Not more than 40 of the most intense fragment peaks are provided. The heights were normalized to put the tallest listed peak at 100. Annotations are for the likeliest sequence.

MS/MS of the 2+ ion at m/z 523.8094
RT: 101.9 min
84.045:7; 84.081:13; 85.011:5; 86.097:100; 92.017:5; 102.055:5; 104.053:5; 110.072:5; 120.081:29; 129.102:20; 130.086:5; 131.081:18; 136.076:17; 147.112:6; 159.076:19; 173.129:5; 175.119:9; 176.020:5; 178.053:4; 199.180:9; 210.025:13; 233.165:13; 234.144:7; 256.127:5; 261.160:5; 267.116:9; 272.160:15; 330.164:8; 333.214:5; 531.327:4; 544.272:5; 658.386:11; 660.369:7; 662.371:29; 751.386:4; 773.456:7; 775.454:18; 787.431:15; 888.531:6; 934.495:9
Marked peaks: [(147.112, "y1"), (234.144, "y2"), (333.214, "y3"), (662.371, "y6"), (775.454, "y7"), (888.531, "y8"), (159.076, "b2"), (272.160, "b3"), (129.102, "y1-H2O"), (130.086, "y1-NH3"), (131.081, "a2"), (330.164, "LSE internal"), (84.045, "immonium E-H2O"), (84.081, "immonium K-NH3"), (86.097, "immonium L/I"), (102.055, "immonium E")]
Top candidate: SALLSELVSK
Assignment confidence: confident
PTMs: none
Calculated monoisotopic mass: 1045.6019 Da
Explained intensity: 58%
Bonds covered: 6 of 9
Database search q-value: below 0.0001
Precursor neutral mass: 1045.604 Da
Order not shown by the fragments: S1-A2, S5-L7

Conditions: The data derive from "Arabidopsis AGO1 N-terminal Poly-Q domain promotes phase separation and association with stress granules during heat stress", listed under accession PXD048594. This one is from Arabidopsis thaliana. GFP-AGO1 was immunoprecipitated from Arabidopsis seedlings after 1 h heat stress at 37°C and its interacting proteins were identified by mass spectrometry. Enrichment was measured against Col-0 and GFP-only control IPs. GFP-trap magnetic IP from ground seedlings, on-bead trypsin digestion, nanoLC-MS/MS on Q Exactive Plus with EASY-nanoLC 1000; Mascot and Proline spectral counts. The sample: material: seedlings, GFP immunoprecipitate. The digestion used trypsin. Spectra from Q Exactive Plus.